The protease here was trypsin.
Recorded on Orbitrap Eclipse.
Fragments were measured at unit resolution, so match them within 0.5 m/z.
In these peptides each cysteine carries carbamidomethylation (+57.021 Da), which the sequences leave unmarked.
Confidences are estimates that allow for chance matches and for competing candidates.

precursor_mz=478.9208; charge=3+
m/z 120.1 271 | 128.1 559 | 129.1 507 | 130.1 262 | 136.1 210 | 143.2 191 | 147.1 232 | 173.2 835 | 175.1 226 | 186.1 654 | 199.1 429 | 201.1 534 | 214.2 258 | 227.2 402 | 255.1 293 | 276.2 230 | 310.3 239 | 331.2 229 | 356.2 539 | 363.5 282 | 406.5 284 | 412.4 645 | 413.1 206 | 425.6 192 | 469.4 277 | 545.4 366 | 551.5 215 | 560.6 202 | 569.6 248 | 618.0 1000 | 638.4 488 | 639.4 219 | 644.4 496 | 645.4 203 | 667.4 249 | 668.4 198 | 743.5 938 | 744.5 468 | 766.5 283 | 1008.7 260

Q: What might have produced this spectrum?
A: VTPEEIQSFKEK
Posterior probability: 0.99

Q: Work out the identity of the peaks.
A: y1 = 147.1 | y2 = 276.2 | y4 = 551.5 | y5 = 638.4 | y6 = 766.5 | y8 = 1008.7 | y9++ = 569.6 | y10++ = 618.0 | y10+++ = 412.4 | b2 = 201.1 | y9-H2O++ = 560.6 | a2 = 173.2 | Imm-F = 120.1 | y5 iso1 = 639.4

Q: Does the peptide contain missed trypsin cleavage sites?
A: Cleavage did not occur after K10; the total is 1.

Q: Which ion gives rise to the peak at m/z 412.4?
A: m/z 412.4 is y10+++: the last 10 residues (PEEIQSFKEK), charge 3+.

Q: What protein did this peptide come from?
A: Rhoptry metalloprotease toxolysin TLN1 (TLN1, S8G9G0), residues 1578 to 1589.

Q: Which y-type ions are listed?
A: y1, y2, y4, y5, y6, y8, y9 and y10.